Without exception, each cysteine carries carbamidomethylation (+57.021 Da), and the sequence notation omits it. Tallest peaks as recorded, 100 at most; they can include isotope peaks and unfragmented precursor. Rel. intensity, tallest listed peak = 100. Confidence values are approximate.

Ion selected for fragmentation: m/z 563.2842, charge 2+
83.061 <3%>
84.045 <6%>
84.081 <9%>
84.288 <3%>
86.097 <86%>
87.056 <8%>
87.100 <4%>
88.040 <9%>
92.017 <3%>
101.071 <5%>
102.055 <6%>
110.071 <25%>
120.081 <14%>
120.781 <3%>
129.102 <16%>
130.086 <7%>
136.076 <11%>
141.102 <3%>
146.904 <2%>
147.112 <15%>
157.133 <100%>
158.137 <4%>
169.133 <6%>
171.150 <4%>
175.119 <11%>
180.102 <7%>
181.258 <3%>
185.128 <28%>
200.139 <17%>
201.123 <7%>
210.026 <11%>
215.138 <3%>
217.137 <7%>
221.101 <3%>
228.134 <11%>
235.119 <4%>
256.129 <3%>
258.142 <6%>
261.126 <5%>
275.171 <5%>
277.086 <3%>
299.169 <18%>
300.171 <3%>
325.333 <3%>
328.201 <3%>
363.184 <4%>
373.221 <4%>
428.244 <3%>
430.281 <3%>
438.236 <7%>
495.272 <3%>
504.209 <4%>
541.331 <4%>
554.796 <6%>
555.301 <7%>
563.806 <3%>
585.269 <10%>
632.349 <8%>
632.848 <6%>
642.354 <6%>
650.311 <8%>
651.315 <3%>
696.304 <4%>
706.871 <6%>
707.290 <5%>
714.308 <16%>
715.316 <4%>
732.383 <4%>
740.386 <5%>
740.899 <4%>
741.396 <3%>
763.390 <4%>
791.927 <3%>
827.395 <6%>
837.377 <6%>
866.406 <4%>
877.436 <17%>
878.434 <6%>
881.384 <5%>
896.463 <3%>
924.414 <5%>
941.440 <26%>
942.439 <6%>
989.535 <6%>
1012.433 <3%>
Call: AINIEM(ox)YQK
Estimated confidence: secure, 99%
Modified residues: oxidation on M6; Source protein: RUN and FYVE domain-containing protein 2 (RUFY2, Q8WXA3); Protein's organism: Homo sapiens; Residues whose order the peaks leave open: A1-I2
Assignments:
m/z 157.13: a2
m/z 86.10: immonium L/I
m/z 185.13: b2
m/z 941.44: y7
m/z 299.17: b3
m/z 200.14: int IN-CO
m/z 877.44: y7-CH4SO
m/z 714.31: y5
m/z 129.10: y1-H2O
m/z 147.11: y1
m/z 136.08: immonium Y
m/z 228.13: int IN
m/z 585.27: y4
m/z 84.08: immonium K-NH3
m/z 650.31: y5-CH4SO
m/z 87.06: immonium N
m/z 130.09: y1-NH3
m/z 438.24: y3
m/z 102.06: immonium E
m/z 942.44: y7 13C
m/z 84.05: immonium E-H2O
m/z 827.40: y6
m/z 258.14: y2-NH3
m/z 878.43: y7-CH4SO 13C
m/z 101.07: immonium Q
m/z 924.41: y7-NH3
m/z 275.17: y2
m/z 715.32: y5 13C
m/z 87.10: immonium L/I 13C
m/z 158.14: a2 13C
m/z 763.39: y6-CH4SO
m/z 696.30: y5-H2O
m/z 504.21: int NIEM(ox)
m/z 651.32: y5-CH4SO 13C
m/z 277.09: int EM(ox)
m/z 300.17: b3 13C

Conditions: The analysed material came from Homo sapiens. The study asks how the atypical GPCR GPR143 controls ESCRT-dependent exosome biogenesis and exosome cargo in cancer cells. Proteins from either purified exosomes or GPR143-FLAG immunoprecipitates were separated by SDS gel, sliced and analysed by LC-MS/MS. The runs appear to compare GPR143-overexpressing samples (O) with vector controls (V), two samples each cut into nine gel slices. Recorded on Q Exactive.